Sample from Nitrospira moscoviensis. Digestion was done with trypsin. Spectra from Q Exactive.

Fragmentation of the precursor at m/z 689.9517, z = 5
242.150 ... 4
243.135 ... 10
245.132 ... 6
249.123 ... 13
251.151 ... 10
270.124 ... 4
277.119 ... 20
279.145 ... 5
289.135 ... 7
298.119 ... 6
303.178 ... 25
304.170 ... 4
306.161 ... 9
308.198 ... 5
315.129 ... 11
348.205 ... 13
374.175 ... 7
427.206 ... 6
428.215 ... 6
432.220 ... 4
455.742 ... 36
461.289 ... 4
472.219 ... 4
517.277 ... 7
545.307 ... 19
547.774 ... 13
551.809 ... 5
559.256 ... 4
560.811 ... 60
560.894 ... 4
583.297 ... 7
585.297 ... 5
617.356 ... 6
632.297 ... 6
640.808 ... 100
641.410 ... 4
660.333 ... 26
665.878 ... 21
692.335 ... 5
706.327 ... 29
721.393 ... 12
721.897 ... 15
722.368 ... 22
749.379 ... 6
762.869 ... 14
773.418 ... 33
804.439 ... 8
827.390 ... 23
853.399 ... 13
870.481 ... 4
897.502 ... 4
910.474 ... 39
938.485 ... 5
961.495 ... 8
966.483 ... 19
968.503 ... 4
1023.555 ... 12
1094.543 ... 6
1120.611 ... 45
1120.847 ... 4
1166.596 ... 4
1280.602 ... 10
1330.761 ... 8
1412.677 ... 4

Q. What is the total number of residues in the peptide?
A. 28 residues.

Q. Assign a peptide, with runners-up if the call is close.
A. AEDRLHMIQADMLEWFEPLPIHIDLEQR, probability 99%

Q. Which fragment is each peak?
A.
mz,ion
303.178,y2
432.220,y3
545.307,y4
660.333,y5
773.418,y6
910.474,y7
455.742,y7^2
1023.555,y8
1120.611,y9
560.811,y9^2
617.356,y10^2
1330.761,y11
665.878,y11^2
961.495,y15^2
472.219,b4
585.297,b5
853.399,b7
427.206,b7^2
966.483,b8
1094.543,b9
547.774,b9^2
583.297,b10^2
1280.602,b11
640.808,b11^2
706.327,b12^2
762.869,b13^2
827.390,b14^2
551.809,y9-18^2
721.393,y12-18^2
632.297,b11-17^2
938.485,a8
242.150,int IQ
243.135,int LE
245.132,int MI
249.123,int FE-28
251.151,int LH
277.119,int FE
308.198,int PLP
315.129,int QAD
348.205,int PIH
374.175,int MLE
428.215,int IQAD
461.289,int LPIH
721.897,y12-18^2+i

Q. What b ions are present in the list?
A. b4, b5, b7, b8, b9, b10, b11, b12, b13 and b14.

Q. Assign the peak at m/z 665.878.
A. m/z 665.878 represents y11^2, namely the last 11 residues (PLPIHIDLEQR), charge 2+.

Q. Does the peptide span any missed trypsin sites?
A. Missed after R4; count 1.